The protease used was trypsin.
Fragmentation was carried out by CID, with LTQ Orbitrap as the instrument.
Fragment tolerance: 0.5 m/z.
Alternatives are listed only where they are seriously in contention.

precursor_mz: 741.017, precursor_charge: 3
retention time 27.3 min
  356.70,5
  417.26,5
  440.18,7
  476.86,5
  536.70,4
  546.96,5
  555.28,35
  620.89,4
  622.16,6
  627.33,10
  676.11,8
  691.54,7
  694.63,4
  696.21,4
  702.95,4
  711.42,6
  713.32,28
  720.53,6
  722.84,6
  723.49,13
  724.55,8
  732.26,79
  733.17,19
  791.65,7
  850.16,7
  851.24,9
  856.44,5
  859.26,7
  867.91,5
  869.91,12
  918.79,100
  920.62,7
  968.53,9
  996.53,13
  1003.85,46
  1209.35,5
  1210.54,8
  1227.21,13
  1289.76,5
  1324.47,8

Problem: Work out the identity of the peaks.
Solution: y16(2+) = 918.79, y17(2+) = 968.53, y18(2+) = 1003.85, b7 = 694.63, b11(2+) = 620.89, b16(2+) = 856.44

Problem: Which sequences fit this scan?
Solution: TLAVPIVHM[Oxidation]M[Oxidation]DAAAEEGDYR - very high, 99%